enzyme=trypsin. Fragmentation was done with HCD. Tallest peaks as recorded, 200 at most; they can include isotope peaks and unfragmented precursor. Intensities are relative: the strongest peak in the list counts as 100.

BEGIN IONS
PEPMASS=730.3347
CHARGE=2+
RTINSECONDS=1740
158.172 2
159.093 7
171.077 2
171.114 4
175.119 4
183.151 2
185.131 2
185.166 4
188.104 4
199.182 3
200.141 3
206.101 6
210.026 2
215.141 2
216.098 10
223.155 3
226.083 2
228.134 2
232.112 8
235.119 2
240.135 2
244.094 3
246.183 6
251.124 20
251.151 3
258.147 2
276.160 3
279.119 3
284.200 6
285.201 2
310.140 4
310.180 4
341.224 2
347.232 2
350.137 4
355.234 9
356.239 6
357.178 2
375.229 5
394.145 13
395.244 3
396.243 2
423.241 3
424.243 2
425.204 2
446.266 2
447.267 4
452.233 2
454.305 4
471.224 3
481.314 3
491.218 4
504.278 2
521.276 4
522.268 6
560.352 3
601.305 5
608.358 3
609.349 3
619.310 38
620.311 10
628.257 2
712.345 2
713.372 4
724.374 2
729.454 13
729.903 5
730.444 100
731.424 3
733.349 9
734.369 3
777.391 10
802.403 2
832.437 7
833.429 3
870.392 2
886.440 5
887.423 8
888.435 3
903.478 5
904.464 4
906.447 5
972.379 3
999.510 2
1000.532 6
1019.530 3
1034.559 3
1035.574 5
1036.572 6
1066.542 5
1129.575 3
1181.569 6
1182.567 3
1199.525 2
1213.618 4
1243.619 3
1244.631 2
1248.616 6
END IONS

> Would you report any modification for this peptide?
No modifications to list.

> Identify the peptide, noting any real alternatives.
* MFDYAVNPPDYK, 99%

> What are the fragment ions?
- a2+, 251.124
- b2+, 279.119
- PPD internal, 310.140
- y2+, 310.180
- DYA internal, 350.137
- b3+, 394.145
- y3+, 425.204
- y8++, 452.233
- y4+, 522.268
- y5-H2O+, 601.305
- y5+, 619.310
- y5+ M+1, 620.311
- b5+, 628.257
- y6+, 733.349
- y7+, 832.437
- y8-NH3+, 886.440
- y8+, 903.478
- y9+, 1066.542
- y10+, 1181.569
- y10+ M+1, 1182.567

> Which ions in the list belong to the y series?
y2, y3, y4, y5, y6, y7, y8, y9 and y10.

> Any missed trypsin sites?
It has none.